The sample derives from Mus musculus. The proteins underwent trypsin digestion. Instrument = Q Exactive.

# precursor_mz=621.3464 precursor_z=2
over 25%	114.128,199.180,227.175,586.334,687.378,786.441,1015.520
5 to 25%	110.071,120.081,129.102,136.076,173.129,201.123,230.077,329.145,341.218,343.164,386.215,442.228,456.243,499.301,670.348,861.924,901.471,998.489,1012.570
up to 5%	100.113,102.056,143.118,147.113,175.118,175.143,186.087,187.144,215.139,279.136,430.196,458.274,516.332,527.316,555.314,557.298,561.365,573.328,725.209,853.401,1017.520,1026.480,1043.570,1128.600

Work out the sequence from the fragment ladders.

The precursor's neutral mass is 1240.678 Da, given m/z 621.3464 and charge 2+.

y ladder, read from the C-terminal end, beginning with water plus a proton (19.018):
y(n) 386.215: +367.197 = a stretch of undetermined residues
y(n) 499.301: +113.086 = L/I
y(n) 586.334: +87.033 = S
y(n) 687.378: +101.044 = T
y(n) 786.441: +99.063 = V
y(n) 901.471: +115.030 = D
y(n) 1015.520: +114.049 = N
y(n) 1128.600: +113.080 = L/I
From the final y ion to the full peptide (MH+): 113.09 = L/I

b series, reading in from the N-terminus, initial value a proton (1.007):
b2 227.175: +226.168 = a gap consistent with L/I + L/I
b3 341.218: +114.043 = N
b4 456.243: +115.025 = D
b5 555.314: +99.071 = V
b(n) 1012.570: +457.256 = a stretch of undetermined residues
Between the last b ion and the whole peptide (MH+ - H2O): 211.10 = possibly N + P (order not shown)

Given the precursor mass, the b ion at 1012.570 and the y ion at 386.215 break bonds that are 156.09 apart: R

Together the steps give LLNDVTSLR[211.10], with each open stretch written as its mass. Any L could be I.

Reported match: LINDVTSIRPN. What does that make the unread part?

- PN: calculated 211.096, observed 211.10
Peptide mass: 1240.678 Da (calculated).

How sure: secure, 99%
Fragment matches: y3 (386.215), y4 (499.301), y5 (586.334), y6 (687.378), y7 (786.441), y8 (901.471), y9 (1015.520), y10 (1128.600), b2 (227.175), b3 (341.218), b4 (456.243), b5 (555.314), b9 (1012.570), y6-NH3 (670.348), y8-H2O++ (442.228), y9-NH3 (998.489), a2 (199.180), a5 (527.316), internal-VT-CO (173.129), internal-VT (201.123), internal-ND (230.077), internal-NDV (329.145), internal-IND (343.164), internal-NDVT (430.196), internal-TSIR (458.274)